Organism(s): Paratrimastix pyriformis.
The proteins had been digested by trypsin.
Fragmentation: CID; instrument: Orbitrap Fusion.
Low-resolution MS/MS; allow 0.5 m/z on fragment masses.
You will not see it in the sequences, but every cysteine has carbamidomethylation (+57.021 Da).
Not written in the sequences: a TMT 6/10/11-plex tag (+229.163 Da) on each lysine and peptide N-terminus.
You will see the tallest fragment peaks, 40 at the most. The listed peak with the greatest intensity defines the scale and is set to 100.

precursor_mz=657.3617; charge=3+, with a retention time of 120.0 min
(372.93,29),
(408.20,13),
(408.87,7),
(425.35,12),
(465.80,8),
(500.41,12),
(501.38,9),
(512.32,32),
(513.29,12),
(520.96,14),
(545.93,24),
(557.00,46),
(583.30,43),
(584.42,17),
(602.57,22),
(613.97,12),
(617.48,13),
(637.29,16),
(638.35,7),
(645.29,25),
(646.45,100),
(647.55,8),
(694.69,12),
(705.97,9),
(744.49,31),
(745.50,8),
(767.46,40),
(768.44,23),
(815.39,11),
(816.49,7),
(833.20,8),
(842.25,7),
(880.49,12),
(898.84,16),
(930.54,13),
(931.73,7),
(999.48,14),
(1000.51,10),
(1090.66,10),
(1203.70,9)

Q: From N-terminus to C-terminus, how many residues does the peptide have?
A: Residues: 17.

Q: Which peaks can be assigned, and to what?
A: 372.93 b6++; 408.20 y3-NH3; 425.35 y3; 465.80 b8++; 512.32 y4; 513.29 y4 iso1; 520.96 y9++; 545.93 b9++; 583.30 y5; 584.42 y5 iso1; 602.57 b10++; 613.97 y11++; 637.29 y6-NH3; 638.35 y6-NH3 iso1; 645.29 b5; 694.69 b12++; 744.49 b6; 745.50 b6 iso1; 767.46 y7; 768.44 y7 iso1; 815.39 b7; 816.49 b7 iso1; 833.20 b15-H2O++; 842.25 b15++; 880.49 y8; 898.84 b16++; 930.54 b8; 931.73 b8 iso1; 1090.66 b9; 1203.70 b10

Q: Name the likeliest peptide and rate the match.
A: {"VTASGVADCLLAASHLR": "99%"}

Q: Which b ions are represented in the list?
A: b5, b6, b7, b8, b9, b10, b12, b15 and b16.

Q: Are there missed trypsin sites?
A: Count: 0.

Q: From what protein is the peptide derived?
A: Uncharacterized protein (PAPYR_3497, A0ABQ8UMQ0), residues 308 to 324.

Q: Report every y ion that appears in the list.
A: y3, y4, y5, y7, y8, y9 and y11.